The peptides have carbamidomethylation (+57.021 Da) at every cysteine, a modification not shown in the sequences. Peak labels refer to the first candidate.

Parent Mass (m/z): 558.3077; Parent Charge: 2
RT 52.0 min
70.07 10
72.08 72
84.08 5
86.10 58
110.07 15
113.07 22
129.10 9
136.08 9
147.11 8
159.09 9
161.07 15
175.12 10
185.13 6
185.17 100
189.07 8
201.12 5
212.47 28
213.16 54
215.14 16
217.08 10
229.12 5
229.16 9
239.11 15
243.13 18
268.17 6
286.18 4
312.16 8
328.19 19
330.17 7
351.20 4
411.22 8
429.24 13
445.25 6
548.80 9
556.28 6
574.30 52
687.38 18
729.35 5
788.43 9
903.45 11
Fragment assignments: y_1 at 175.12 | y_4 at 445.25 | y_5 at 574.30 | y_6 at 687.38 | y_7 at 788.43 | y_8 at 903.45 | b_2 at 213.16 | b_3 at 328.19 | b_4 at 429.24 | y_5-H2O at 556.28 | b_4-H2O at 411.22 | a_2 at 185.17 | LD-CO internal at 201.12 | TL internal at 215.14 | DT internal at 217.08 | LD internal at 229.12 | LE internal at 243.13 | LDT-H2O internal at 312.16 | LDT internal at 330.17 | Imm-V at 72.08 | Imm-L/I at 86.10
Sequence: VLDTLEGNVR
Estimated confidence: 0.99
Molecular formula: C47H82N14O17; Calculated monoisotopic mass: 1114.5982 Da; Mass error: +2.3 ppm; Matched intensity: 72%; Bonds covered: 6 of 9; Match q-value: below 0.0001; From protein: Glycerol-3-phosphate dehydrogenase [NAD(+)] (CNAG_00121, J9VD92); Residues: 103-112; Taxon: Cryptococcus neoformans; Precursor neutral mass: 1114.601 Da; Residues whose order the peaks leave open: V1-L2, G7-V9

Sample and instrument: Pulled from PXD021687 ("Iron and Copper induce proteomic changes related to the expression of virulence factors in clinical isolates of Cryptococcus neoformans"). Species: Cryptococcus neoformans VNI. Sample conditions: strain: clinical isolate 2807 (VNI); material: cytoplasmic protein extract of yeast cells; medium: minimal medium. The digest was prepared with trypsin. Acquisition was done on Q Exactive HF.